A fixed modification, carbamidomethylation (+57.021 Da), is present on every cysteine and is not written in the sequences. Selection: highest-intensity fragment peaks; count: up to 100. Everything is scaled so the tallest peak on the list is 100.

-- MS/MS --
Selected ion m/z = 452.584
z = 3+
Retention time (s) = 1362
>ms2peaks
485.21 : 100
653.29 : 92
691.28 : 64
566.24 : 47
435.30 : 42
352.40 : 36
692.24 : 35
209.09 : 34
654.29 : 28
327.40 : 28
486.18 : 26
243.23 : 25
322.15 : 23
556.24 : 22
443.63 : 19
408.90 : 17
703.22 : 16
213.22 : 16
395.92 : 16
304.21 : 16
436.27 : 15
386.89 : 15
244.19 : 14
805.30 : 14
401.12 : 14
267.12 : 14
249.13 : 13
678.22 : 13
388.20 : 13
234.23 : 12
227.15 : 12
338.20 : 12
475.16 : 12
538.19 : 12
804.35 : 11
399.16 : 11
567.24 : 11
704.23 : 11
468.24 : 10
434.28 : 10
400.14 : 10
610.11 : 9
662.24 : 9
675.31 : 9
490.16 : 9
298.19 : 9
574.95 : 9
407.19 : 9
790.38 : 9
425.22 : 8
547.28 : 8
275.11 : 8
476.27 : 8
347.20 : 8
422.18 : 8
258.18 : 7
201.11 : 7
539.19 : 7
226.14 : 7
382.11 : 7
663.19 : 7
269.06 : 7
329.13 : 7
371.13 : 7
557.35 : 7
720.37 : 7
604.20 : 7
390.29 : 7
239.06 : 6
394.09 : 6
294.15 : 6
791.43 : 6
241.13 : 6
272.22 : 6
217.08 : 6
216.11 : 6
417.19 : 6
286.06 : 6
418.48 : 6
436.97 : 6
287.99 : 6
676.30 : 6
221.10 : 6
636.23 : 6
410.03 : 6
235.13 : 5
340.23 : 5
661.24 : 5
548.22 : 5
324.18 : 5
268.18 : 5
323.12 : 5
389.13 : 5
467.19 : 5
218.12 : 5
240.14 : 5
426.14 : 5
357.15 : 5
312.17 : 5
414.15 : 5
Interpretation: HAIIMHPAPVNR
Confidence in the match: 99%
PTMs: none | Formula: C60H98N20O14S | Intensity explained: 45% | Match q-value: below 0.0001 | Source protein: Aspartate carbamoyltransferase catalytic subunit (pyrB, P05654) | Location: 243-254 | Observed mass: 1354.730 Da
Assigned peaks: 388.20 [y3], 485.21 [y4], 243.23 [y4^2], 556.24 [y5], 653.29 [y6], 327.40 [y6^2], 790.38 [y7], 395.92 [y7^2], 209.09 [b2], 322.15 [b3], 435.30 [b4], 566.24 [b5], 703.22 [b6], 352.40 [b6^2], 371.13 [y3-17], 467.19 [y4-18], 417.19 [b4-18], 294.15 [a3], 407.19 [a4 or y11^3], 486.18 [y4 iso1], 557.35 [y5 iso1], 567.24 [b5 iso1], 654.29 [y6 iso1]

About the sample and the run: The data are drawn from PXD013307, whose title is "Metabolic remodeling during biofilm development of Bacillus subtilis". Organism: Bacillus subtilis subsp. subtilis NCIB 3610 = ATCC 6051 = DSM 10. Experimental condition: strain: NCIB 3610; material: pellicle biofilm cells; time: 32 h. Digestion was done with trypsin. Note that fragmentation was by HCD. Low-resolution MS/MS; allow 0.5 m/z on fragment masses.